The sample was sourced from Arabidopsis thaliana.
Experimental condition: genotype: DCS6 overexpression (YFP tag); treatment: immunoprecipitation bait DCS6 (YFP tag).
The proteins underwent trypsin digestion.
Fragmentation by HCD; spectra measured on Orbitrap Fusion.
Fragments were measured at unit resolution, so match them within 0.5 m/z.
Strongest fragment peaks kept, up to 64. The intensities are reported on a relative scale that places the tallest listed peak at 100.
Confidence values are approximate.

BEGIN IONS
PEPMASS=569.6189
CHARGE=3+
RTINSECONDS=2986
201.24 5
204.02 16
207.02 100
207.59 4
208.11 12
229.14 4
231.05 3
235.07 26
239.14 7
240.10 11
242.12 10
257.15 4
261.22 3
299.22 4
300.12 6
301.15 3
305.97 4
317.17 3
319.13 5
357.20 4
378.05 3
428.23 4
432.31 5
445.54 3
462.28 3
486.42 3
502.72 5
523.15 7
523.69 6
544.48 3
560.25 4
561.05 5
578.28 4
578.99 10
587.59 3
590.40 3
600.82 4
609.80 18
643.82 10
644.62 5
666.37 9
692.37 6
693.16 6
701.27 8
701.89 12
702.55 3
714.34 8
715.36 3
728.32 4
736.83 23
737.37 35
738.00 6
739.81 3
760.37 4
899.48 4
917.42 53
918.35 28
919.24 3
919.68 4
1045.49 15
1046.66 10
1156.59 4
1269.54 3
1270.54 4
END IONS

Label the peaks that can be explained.
204.02 is y2 | 207.02 is a2 | 235.07 is b2 | 305.97 is b3 | 319.13 is y3 | 432.31 is y4 | 523.15 is y9^2+ | 643.82 is y11^2+ | 701.27 is y12^2+ | 737.37 is y13^2+ | 917.42 is y8 | 918.35 is y8 isotope | 1045.49 is y9 | 1046.66 is y9 isotope

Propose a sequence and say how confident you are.
SFADLQKPQMELDGK
How sure: 99%

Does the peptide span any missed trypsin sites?
None.